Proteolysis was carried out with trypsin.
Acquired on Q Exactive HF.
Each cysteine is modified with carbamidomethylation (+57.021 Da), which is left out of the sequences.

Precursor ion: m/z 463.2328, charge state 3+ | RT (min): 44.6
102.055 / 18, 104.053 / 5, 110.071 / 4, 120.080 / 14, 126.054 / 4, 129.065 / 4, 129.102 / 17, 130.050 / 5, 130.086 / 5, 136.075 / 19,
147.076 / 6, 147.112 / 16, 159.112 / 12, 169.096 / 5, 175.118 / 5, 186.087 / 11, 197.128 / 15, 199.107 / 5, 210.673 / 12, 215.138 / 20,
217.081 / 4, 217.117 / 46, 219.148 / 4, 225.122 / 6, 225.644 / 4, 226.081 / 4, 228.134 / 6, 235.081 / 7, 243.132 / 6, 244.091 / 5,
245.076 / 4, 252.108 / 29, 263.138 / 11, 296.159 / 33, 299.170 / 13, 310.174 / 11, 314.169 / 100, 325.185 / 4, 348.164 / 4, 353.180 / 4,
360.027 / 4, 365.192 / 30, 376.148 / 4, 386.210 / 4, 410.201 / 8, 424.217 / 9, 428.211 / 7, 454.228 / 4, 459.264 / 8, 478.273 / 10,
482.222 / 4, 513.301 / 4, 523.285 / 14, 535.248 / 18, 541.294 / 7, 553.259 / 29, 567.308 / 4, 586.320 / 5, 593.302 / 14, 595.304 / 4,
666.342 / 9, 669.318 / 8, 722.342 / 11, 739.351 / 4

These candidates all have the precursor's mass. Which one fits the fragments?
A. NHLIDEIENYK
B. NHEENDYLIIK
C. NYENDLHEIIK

Answer: A (NHLIDEIENYK).

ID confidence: firm
Fragment ions:
102.055 → E immonium
110.071 → H immonium
129.102 → y1-H2O
130.086 → y1-NH3
136.075 → Y immonium
147.076 → y2-NH3(2+)
147.112 → y1
235.081 → b2-NH3
252.108 → b2
310.174 → y2
348.164 → b3-NH3
365.192 → b3
424.217 → y3
478.273 → b4
535.248 → y4-H2O
553.259 → y4
593.302 → b5
666.342 → y5
722.342 → b6